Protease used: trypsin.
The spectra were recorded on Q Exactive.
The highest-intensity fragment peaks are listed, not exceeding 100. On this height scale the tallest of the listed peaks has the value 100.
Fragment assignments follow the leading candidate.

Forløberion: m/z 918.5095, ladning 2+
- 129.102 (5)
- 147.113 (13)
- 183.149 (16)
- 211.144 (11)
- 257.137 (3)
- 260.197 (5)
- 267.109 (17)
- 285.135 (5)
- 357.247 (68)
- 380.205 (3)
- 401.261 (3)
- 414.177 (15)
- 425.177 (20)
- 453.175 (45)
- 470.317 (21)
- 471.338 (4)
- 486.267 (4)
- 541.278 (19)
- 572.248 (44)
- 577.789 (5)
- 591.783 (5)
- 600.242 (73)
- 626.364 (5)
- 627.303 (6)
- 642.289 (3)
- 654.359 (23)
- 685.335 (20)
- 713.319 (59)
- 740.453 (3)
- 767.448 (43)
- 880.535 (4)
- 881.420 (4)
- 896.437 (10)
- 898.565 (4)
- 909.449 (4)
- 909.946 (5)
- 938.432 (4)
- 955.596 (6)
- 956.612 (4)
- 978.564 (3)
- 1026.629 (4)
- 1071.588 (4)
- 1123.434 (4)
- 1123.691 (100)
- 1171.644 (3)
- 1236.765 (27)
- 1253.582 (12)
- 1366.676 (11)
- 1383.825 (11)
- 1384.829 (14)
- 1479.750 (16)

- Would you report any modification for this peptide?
  None to report.

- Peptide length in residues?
  17 residues.

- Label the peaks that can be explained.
  - y1 +K, 147.113
- y2 +L, 260.197
- y3 +P, 357.247
- y8, 898.565
- y9 +G, 955.596
- y10 +A, 1026.629
- y11 +P, 1123.691
- y12 +L, 1236.765
- y13 +F, 1383.825
- b4, 453.175
- b5 +F, 600.242
- b6 +L, 713.319
- b8 +PA, 881.420
- b9 +G, 938.432
- b11 2+ +PF, 591.783
- b12 +A, 1253.582
- b12 2+, 627.303
- b13 +I, 1366.676
- b14 +L, 1479.750
- y1-H2O, 129.102
- a4, 425.177
- a5, 572.248
- internal LP-CO, 183.149
- internal LP, 211.144
- internal HF-CO, 257.137
- internal EH, 267.109
- internal HF, 285.135
- internal EHF, 414.177
- internal PAGPFA, 541.278
- y13 isotope, 1384.829

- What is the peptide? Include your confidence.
  ADEHFLPAGPFAILPLK (0.99)